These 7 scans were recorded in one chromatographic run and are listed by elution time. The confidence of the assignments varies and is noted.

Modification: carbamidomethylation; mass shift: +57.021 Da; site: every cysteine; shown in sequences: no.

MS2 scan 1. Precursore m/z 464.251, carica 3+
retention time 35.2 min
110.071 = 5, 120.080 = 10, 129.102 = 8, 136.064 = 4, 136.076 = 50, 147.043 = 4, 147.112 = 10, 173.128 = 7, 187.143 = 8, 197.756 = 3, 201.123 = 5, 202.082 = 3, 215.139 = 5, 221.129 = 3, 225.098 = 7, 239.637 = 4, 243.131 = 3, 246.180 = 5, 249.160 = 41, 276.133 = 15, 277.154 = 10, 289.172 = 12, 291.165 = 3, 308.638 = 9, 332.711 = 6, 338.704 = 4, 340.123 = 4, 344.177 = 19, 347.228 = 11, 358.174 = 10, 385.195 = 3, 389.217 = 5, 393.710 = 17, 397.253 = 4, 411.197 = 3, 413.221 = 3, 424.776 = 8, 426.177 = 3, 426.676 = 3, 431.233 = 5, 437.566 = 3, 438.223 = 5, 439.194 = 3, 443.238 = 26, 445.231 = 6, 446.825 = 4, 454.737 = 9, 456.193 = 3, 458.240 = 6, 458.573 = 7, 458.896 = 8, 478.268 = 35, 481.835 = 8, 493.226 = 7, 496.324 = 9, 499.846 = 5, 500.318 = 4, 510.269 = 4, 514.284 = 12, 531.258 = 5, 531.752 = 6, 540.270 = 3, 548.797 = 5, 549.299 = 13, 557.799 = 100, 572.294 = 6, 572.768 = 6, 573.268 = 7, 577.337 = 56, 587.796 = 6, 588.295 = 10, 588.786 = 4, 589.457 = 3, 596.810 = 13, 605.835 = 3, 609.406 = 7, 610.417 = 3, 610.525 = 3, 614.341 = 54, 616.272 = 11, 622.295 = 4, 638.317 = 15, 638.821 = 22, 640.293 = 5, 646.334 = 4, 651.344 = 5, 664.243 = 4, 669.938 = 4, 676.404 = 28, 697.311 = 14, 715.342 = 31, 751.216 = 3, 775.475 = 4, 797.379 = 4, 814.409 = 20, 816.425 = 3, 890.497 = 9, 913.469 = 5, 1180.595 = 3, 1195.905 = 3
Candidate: YLSHDVVVMTVK
Probability correct: 0.99
Formula: C63H103N15O18S; Intensity explained: 58%; Backbone bonds with an ion: 11 of 11; Precursor neutral mass: 1389.731 Da
Matched peaks: 110.071 = immonium H, 129.102 = y1-H2O+, 136.076 = immonium Y, 147.112 = y1+, 173.128 = internal LS-CO, 201.123 = internal LS, 225.098 = internal SH, 239.637 = y4++, 246.180 = y2+, 249.160 = a2+, 277.154 = b2+, 289.172 = y5++, 308.638 = b5++, 338.704 = y6++, 340.123 = internal SHD, 347.228 = y3+, 358.174 = b6++, 431.233 = internal VVMT, 439.194 = internal SHDV, 458.573 = precursor-NH3+++, 478.268 = y4+, 514.284 = y9++, 548.797 = y10-H2O++, 557.799 = y10++, 577.337 = y5+, 605.835 = y11-NH3++, 614.341 = y11++, 616.272 = b5+, 676.404 = y6+, 715.342 = b6+, 775.475 = y7+, 814.409 = b7+, 890.497 = y8+, 913.469 = b8+

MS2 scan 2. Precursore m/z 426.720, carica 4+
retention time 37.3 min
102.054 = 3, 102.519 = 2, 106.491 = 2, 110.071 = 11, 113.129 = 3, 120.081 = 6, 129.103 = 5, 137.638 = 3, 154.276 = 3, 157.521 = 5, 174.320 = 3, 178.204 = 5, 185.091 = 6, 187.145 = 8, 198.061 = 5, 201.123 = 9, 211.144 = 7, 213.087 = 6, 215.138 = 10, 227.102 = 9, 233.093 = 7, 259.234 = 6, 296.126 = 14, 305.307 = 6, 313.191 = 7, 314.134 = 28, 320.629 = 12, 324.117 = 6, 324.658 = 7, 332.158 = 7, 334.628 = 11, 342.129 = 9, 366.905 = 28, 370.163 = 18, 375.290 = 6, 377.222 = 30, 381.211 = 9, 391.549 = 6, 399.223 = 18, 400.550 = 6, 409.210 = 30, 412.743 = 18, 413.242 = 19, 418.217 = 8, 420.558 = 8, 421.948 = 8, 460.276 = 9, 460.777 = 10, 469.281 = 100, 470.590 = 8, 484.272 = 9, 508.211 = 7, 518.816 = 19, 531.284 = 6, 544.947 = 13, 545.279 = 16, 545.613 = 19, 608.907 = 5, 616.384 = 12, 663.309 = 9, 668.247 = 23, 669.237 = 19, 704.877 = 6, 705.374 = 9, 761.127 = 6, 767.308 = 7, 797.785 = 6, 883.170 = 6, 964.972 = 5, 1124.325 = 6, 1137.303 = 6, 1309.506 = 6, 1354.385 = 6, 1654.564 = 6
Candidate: ASHPDCVLAHLNTLR
Probability correct: 0.99
Formula: C72H118N24O22S; Intensity explained: 43%; Backbone bonds with an ion: 8 of 14; Precursor neutral mass: 1702.851 Da
Matched peaks: 110.071 = immonium H, 313.191 = y8+++, 334.628 = b6++, 377.222 = y6++, 412.743 = y7++, 413.242 = y7++ M+1, 460.276 = y8-H2O++, 460.777 = y8-NH3++, 469.281 = y8++, 508.211 = b5+, 518.816 = y9++, 544.947 = y14+++, 545.279 = y14+++ M+1, 545.613 = y14+++ M+2, 616.384 = y5+, 668.247 = b6+, 704.877 = y12++, 705.374 = y12++ M+1, 767.308 = b7+

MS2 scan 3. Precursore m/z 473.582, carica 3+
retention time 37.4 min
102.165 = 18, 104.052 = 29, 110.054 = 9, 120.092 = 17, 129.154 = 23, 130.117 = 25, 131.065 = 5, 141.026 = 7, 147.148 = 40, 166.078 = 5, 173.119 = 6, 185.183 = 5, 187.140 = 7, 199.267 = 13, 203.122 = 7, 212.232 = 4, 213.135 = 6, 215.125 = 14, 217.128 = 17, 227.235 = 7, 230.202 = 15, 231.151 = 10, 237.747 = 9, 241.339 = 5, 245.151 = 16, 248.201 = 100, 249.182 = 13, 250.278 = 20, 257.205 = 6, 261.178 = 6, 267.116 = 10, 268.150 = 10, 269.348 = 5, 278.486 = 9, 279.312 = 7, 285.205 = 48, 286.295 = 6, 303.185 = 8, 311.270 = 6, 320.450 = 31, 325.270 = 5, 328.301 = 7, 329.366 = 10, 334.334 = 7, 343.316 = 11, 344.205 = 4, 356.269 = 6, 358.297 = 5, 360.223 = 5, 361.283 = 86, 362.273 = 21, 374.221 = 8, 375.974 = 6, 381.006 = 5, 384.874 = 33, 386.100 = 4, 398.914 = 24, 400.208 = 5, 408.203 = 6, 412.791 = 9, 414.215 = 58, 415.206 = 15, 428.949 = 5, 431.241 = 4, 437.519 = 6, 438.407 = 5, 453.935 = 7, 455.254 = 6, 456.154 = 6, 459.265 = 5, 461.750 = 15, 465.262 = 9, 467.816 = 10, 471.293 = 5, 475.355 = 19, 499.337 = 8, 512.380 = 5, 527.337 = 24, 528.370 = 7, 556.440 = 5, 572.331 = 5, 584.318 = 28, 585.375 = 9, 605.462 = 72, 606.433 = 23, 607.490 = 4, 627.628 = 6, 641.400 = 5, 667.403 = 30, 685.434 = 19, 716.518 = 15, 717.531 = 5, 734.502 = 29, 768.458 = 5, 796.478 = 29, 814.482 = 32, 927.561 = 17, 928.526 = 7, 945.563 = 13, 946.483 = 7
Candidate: FHEIGTEMIITK
Probability correct: 0.60
Also possible: something unlisted 0.40
Precursor neutral mass: 1417.724 Da
Matched peaks: 104.052 = immonium M, 303.185 = y5++

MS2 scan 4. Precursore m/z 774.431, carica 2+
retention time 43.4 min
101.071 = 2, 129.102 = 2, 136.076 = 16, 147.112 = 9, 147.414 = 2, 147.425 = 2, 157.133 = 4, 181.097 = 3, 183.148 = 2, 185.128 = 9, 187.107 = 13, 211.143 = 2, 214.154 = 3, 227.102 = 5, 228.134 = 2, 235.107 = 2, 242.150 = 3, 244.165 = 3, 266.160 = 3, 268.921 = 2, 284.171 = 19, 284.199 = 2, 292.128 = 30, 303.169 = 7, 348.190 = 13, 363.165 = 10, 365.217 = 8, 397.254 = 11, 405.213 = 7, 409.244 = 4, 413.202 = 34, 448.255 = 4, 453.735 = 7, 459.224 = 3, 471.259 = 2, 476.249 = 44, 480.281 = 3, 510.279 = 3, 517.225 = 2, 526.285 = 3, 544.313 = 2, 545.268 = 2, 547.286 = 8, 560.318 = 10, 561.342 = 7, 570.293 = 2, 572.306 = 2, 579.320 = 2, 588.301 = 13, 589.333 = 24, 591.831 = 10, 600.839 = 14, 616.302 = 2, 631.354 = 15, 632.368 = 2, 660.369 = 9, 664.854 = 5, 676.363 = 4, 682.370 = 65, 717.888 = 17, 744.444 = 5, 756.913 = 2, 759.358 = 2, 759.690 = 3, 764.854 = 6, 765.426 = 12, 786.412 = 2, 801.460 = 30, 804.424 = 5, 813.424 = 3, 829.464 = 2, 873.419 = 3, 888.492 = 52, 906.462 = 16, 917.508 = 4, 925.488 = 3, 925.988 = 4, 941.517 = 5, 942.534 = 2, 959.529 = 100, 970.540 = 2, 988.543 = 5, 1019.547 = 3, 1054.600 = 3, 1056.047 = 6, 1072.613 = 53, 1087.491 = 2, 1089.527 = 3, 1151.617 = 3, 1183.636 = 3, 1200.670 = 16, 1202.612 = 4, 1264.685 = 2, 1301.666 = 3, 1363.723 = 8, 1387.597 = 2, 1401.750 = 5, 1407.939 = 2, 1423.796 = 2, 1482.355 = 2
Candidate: IAYQIASGLAYLHK
Probability correct: 0.99
Formula: C73H114N18O19; Intensity explained: 75%; Backbone bonds with an ion: 13 of 13; Precursor neutral mass: 1546.847 Da
Matched peaks: 101.071 = immonium Q, 129.102 = y1-H2O+, 136.076 = immonium Y, 147.112 = y1+, 157.133 = a2+, 185.128 = b2+, 214.154 = internal QI-CO, 235.107 = internal AY, 242.150 = internal QI, 266.160 = y2-H2O+, 284.171 = y2+, 292.128 = internal YQ, 348.190 = b3+, 363.165 = internal AYQ, 397.254 = y3+, 405.213 = internal YQI, 448.255 = a4+, 459.224 = b4-NH3+, 471.259 = y9-H2O++, 476.249 = b4+, 560.318 = y4+, 561.342 = a5+, 572.306 = b5-NH3+, 589.333 = b5+, 591.831 = y11-H2O++, 600.839 = y11++, 631.354 = y5+, 660.369 = b6+, 682.370 = y12++, 717.888 = y13++, 744.444 = y6+, 765.426 = precursor-H2O++, 786.412 = b8-H2O+, 801.460 = y7+, 804.424 = b8+, 888.492 = y8+, 917.508 = b9+, 941.517 = y9-H2O+, 959.529 = y9+, 970.540 = b10-H2O+, 988.543 = b10+, 1054.600 = y10-H2O+, 1072.613 = y10+, 1151.617 = b11+, 1183.636 = y11-NH3+, 1200.670 = y11+, 1264.685 = b12+, 1363.723 = y12+, 1401.750 = b13+

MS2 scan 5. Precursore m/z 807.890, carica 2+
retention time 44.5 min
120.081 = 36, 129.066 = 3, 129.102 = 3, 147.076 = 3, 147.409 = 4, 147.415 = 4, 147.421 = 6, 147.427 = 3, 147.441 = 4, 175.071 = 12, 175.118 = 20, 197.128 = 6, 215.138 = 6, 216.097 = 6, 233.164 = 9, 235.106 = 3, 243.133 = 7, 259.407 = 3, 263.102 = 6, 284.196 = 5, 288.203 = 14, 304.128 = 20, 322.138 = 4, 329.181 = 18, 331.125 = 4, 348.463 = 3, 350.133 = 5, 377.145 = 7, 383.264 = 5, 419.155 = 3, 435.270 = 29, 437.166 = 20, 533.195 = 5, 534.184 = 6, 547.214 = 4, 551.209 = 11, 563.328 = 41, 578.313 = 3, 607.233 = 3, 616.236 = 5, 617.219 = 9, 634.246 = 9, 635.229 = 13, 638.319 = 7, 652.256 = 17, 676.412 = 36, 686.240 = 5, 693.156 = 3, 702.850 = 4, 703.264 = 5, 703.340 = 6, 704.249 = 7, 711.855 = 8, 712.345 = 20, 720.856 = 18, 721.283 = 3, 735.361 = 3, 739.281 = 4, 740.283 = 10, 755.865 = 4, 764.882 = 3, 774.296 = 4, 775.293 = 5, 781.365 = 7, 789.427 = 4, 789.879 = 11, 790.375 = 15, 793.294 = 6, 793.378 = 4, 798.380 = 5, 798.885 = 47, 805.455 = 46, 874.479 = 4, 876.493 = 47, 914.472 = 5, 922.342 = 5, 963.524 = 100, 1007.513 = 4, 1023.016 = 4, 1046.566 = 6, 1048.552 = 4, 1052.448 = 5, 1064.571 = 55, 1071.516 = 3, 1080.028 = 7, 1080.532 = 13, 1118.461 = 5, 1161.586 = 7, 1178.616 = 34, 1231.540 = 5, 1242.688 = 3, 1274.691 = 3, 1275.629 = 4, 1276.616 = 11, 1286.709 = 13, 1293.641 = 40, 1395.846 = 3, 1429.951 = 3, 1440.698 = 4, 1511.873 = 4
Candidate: SSFDNTSAEIQFLR
Probability correct: 0.99
Formula: C70H107N19O25; Intensity explained: 74%; Backbone bonds with an ion: 12 of 13; Precursor neutral mass: 1613.765 Da
Matched peaks: 120.081 = immonium F, 147.076 = a2+, 175.071 = b2+, 175.118 = y1+, 215.138 = internal EI-CO, 216.097 = internal NT, 235.106 = internal SF, 243.133 = internal EI, 263.102 = internal FD, 288.203 = y2+, 304.128 = b3-H2O+, 322.138 = b3+, 331.125 = internal DNT, 350.133 = internal SFD, 377.145 = internal FDN, 419.155 = b4-H2O+, 435.270 = y3+, 437.166 = b4+, 533.195 = b5-H2O+, 534.184 = b5-NH3+, 551.209 = b5+, 563.328 = y4+, 634.246 = b6-H2O+, 635.229 = b6-NH3+, 638.319 = y11-H2O++, 652.256 = b6+, 676.412 = y5+, 711.855 = y12-H2O++, 712.345 = y12-NH3++, 720.856 = y12++, 721.283 = b7-H2O+, 739.281 = b7+, 755.865 = y13-NH3++, 793.294 = b8-NH3+, 798.885 = precursor-H2O++, 805.455 = y6+, 876.493 = y7+, 922.342 = b9-NH3+, 963.524 = y8+, 1046.566 = y9-H2O+, 1052.448 = b10+, 1064.571 = y9+, 1161.586 = y10-NH3+, 1178.616 = y10+, 1275.629 = y11-H2O+, 1276.616 = y11-NH3+, 1293.641 = y11+, 1440.698 = y12+

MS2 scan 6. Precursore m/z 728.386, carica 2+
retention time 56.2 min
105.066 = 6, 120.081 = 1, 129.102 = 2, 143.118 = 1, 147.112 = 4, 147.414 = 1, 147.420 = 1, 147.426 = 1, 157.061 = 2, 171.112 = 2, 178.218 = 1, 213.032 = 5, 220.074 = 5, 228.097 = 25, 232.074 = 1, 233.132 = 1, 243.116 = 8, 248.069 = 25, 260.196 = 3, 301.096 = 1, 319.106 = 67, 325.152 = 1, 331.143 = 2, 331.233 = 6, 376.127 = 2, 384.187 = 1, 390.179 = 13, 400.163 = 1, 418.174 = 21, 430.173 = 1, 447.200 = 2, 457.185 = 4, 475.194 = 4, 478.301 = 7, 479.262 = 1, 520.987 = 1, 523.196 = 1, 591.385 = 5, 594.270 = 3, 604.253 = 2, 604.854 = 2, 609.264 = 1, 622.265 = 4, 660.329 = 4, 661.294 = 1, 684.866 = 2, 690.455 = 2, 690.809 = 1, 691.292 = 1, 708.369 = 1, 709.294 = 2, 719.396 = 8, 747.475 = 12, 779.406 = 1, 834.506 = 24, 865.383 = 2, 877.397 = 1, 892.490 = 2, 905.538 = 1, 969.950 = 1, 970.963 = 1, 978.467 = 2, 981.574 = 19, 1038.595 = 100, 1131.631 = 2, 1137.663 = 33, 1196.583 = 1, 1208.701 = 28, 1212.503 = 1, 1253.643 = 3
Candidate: SCAVGFSGVLFALK
Probability correct: 0.99
Formula: C67H106N16O18S; Intensity explained: 82%; Backbone bonds with an ion: 13 of 13; Precursor neutral mass: 1454.757 Da
Matched peaks: 120.081 = immonium F, 129.102 = y1-H2O+, 143.118 = internal AV-CO, 147.112 = y1+, 171.112 = internal AV, 220.074 = a2+, 232.074 = internal CA, 248.069 = b2+, 260.196 = y2+, 301.096 = b3-H2O+, 319.106 = b3+, 331.143 = internal CAV, 331.233 = y3+, 390.179 = a4+, 400.163 = b4-H2O+, 418.174 = b4+, 447.200 = a5+, 457.185 = b5-H2O+, 475.194 = b5+, 478.301 = y4+, 591.385 = y5+, 594.270 = a6+, 604.253 = b6-H2O+, 604.854 = y12++, 622.265 = b6+, 684.866 = y13++, 690.455 = y6+, 691.292 = b7-H2O+, 709.294 = b7+, 747.475 = y7+, 834.506 = y8+, 865.383 = b9+, 978.467 = b10+, 981.574 = y9+, 1038.595 = y10+, 1137.663 = y11+, 1196.583 = b12+, 1208.701 = y12+

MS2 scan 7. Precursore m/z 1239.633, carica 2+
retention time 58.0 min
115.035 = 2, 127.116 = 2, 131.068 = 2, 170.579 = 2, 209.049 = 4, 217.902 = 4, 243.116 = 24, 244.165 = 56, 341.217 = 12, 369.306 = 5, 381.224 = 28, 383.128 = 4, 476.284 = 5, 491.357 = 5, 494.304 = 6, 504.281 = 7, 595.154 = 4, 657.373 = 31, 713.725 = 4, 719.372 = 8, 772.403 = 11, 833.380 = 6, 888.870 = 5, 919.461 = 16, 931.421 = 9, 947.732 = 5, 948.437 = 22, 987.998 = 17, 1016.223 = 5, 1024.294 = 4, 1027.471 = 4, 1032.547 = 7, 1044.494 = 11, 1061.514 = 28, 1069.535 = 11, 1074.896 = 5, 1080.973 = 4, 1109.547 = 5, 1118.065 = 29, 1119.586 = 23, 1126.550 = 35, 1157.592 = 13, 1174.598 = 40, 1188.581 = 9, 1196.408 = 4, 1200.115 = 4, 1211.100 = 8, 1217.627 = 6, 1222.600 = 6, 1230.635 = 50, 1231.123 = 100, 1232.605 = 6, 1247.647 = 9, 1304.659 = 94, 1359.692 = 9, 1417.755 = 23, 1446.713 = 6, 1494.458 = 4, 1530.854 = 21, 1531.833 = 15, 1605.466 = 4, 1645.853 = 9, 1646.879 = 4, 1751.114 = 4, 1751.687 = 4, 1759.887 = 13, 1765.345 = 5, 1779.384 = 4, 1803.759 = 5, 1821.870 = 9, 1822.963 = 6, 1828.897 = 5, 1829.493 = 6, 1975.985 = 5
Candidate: ILNYSQNDLIGQSLFDYLHPK
Probability correct: 0.99
Formula: C114H172N28O34; Intensity explained: 78%; Backbone bonds with an ion: 17 of 20; Precursor neutral mass: 2477.251 Da
Matched peaks: 244.165 = y2+, 341.217 = b3+, 381.224 = y3+, 476.284 = a4+, 494.304 = y4+, 504.281 = b4+, 657.373 = y5+, 719.372 = b6+, 772.403 = y6+, 919.461 = y7+, 931.421 = b8-NH3+, 948.437 = b8+, 987.998 = y17++, 1032.547 = y8+, 1044.494 = b9-NH3+, 1061.514 = b9+, 1069.535 = y18++, 1109.547 = b19-NH3++, 1118.065 = b19++, 1119.586 = y9+, 1126.550 = y19++, 1157.592 = b10-NH3+, 1174.598 = b10+, 1230.635 = precursor-H2O++, 1231.123 = precursor-NH3++, 1247.647 = y10+, 1304.659 = y11+, 1359.692 = b12+, 1417.755 = y12+, 1446.713 = b13+, 1530.854 = y13+, 1645.853 = y14+, 1759.887 = y15+, 1821.870 = b16+

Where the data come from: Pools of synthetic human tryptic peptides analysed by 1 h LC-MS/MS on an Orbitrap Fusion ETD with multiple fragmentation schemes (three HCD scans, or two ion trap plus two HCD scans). Sample details: run type: standard. Fragmentation: HCD. The sample consists of synthetic peptides.